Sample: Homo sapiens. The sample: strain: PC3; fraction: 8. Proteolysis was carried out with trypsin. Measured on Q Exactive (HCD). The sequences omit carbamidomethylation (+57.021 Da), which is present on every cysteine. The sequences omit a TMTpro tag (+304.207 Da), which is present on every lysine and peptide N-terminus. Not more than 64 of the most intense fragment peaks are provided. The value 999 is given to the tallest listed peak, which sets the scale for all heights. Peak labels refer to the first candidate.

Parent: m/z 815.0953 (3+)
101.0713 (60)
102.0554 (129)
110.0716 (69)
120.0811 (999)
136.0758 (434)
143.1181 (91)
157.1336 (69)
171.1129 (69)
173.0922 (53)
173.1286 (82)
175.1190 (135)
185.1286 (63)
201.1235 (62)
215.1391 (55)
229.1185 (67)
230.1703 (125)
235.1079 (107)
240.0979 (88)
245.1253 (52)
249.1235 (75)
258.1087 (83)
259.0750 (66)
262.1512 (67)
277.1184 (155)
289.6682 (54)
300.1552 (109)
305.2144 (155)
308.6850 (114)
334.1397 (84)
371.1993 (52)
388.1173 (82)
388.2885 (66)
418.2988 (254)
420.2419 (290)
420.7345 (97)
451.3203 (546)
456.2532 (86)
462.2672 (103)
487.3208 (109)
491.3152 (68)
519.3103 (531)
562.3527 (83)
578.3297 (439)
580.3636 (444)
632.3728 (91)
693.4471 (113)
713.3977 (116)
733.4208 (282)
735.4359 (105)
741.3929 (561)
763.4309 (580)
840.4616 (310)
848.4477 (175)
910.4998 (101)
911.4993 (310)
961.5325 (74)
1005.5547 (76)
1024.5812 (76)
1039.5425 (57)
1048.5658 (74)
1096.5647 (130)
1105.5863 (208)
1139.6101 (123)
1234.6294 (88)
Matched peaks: y1 175.1190; y2 262.1512; y4 462.2672; y6 632.3728; y7 733.4208; y8 848.4477; y9 961.5325; y10 1048.5658; y11 1105.5863; y12 1234.6294; b1 420.2419; b2 519.3103; b4 763.4309; b5 910.4998; b6 1039.5425; b7 1096.5647; y2-NH3 245.1253; a2 491.3152; a4 735.4359; internal EGL 300.1552; internal FEG 334.1397; imm E 102.0554; imm F 120.0811; intact tag 305.2144
Possible peptides:
1. DVPFFEGLEGSIDTGITVSR: confident
Chemical formula: C103[13C]7H172N24[15N]2O36 | Precursor mass error: +1.5 ppm | Intensity explained: 44% | Backbone bonds with an ion: 16 of 19 | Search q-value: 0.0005 | From protein: A-kinase anchor protein 12 (AKAP12, Q02952) | Taxon: Homo sapiens | Precursor neutral mass: 2442.264 Da | Residues the ladder does not order: P3-F4, G15-I16, T17-V18